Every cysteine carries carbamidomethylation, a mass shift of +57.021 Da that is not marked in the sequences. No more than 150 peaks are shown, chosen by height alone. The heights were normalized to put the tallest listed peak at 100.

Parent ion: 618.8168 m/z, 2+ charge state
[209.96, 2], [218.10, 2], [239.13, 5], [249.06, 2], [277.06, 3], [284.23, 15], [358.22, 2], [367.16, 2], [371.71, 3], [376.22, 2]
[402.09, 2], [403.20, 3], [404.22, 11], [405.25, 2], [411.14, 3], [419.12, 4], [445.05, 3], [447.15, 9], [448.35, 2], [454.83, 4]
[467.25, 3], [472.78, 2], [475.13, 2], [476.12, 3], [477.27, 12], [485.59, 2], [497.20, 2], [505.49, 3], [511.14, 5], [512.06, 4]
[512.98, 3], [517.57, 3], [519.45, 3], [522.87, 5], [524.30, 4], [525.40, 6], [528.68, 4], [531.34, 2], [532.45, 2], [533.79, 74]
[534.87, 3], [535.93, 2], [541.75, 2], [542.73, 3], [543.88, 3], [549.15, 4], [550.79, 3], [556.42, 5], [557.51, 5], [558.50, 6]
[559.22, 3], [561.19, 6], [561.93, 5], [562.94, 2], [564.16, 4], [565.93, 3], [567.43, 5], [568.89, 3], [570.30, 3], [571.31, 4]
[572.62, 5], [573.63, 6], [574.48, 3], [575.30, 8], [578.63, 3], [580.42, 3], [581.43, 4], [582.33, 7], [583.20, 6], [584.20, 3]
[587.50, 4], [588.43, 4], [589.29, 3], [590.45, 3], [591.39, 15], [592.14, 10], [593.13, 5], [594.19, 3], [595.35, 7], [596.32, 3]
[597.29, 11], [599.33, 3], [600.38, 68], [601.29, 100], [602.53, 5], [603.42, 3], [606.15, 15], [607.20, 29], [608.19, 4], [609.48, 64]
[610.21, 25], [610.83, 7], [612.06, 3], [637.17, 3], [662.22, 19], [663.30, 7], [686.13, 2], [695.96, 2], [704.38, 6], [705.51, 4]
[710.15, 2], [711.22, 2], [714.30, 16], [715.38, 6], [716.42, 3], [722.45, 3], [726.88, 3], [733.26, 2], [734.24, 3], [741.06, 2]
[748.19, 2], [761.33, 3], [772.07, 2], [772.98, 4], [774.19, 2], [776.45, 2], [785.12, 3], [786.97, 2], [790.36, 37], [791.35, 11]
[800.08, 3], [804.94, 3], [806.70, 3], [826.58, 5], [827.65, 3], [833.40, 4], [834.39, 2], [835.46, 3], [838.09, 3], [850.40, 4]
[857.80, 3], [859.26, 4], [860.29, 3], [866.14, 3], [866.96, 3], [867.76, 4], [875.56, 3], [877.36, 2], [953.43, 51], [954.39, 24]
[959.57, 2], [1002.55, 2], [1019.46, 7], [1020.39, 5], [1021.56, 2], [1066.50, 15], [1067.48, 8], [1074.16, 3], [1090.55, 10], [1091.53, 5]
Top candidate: GLLYQEEWAK
Match probability: 99%
Competing matches: none
Mods: none
Bonds covered: 8 of 9
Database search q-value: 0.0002
Precursor neutral mass: 1235.619 Da
Annotated peaks:
y2	218.10
y3	404.22
y5	662.22
y6	790.36
y7	953.43
y7++	477.27
y8	1066.50
y8++	533.79
b3	284.23
b4	447.15
b5	575.30
b6	704.38
b7	833.40
b8	1019.46
b9	1090.55
parent-H2O++	609.48
y3 13C	405.25
y5 13C	663.30
y6 13C	791.35
b7 13C	834.39
y7 13C	954.39
b8 13C	1020.39
y8 13C	1067.48
b9 13C	1091.53

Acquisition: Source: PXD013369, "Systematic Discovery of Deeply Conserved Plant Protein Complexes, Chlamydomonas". The sample was taken from Chlamydomonas reinhardtii. Native lysis (liquid N2 grinding, freeze-thaw, NP40 buffer, sonication) or CelLytic PN nuclear extraction; SEC (BioSep-SEC-s4000) or mixed-bed ion exchange (PolyWAX-PolyWAX-PolyCAT); trypsin digestion (SP3 or in solution); C18 desalting; 75 min topspeed CID LC-MS/MS on Orbitrap Fusion or Fusion Lumos. Conditions of this sample: run type: fraction series; strain: UTEX 2337 (cell wall-less); material: whole cells; extract: nuclear extract (CelLytic PN kit); method: size exclusion fractionation (BioSep-SEC-s4000), Orbitrap Fusion; fraction: 14. Proteolytic enzyme: trypsin. MS2 resolution: low (0.5 m/z tolerance).